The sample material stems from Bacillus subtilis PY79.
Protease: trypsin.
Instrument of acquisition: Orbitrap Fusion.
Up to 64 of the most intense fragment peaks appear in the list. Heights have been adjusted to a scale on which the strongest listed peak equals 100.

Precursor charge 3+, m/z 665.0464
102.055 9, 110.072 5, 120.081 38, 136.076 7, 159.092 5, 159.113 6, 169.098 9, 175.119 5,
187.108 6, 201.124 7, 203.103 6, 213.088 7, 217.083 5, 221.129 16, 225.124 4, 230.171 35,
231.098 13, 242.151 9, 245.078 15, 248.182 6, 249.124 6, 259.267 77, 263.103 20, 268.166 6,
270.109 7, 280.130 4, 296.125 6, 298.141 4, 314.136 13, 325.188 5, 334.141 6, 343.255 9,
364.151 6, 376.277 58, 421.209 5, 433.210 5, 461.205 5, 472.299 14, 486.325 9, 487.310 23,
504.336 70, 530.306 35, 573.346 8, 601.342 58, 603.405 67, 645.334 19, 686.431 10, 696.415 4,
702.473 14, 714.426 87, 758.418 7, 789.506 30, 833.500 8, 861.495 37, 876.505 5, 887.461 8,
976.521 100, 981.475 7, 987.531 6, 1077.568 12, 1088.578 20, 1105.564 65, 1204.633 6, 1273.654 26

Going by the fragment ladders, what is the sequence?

For precursor m/z 665.0464 and charge 3+: neutral mass 1992.117 Da.

y ladder, starting at 19.018 for water plus a proton, read from the C-terminus:
y1 376.277: +357.259 = K(+229.16)
y2 504.336: +128.059 = Q
y3 603.405: +99.069 = V
y4 702.473: +99.068 = V
y5 789.506: +87.033 = S
Delta (MH+ - last y): 1203.62 = a stretch of undetermined residues

We read the b series from the N-terminus, starting from a proton (1.007):
b1 343.255: +342.248 = L/I with the terminal +229.16
b2 472.299: +129.044 = E
b3 601.342: +129.043 = E
b4 714.426: +113.084 = L/I
b5 861.495: +147.069 = F
b6 976.521: +115.026 = D
b7 1105.564: +129.043 = E
b8 1204.633: +99.069 = V

The spectrum is assigned to (tmt)-LEELFDEVSVVQK(tmt), calculated mass 1992.119 Da. The ladders do not distinguish L from I.

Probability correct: 99%
Labelled peaks: [(102.06, "imm. E"), (120.08, "imm. F"), (159.11, "internal-VS-CO"), (169.10, "internal-VS-H2O"), (187.11, "internal-VS"), (217.08, "internal-DE-CO"), (230.17, "cleaved tag"), (245.08, "internal-DE"), (263.10, "internal-FD"), (343.26, "b1"), (376.28, "y1"), (472.30, "b2"), (486.33, "y2-H2O"), (487.31, "y2-NH3"), (504.34, "y2"), (573.35, "a3"), (601.34, "b3"), (603.41, "y3"), (686.43, "a4"), (696.42, "b4-H2O"), (702.47, "y4"), (714.43, "b4"), (789.51, "y5"), (833.50, "a5"), (861.50, "b5"), (976.52, "b6"), (1077.57, "a7"), (1105.56, "b7"), (1204.63, "b8"), (1273.65, "b9-H2O")]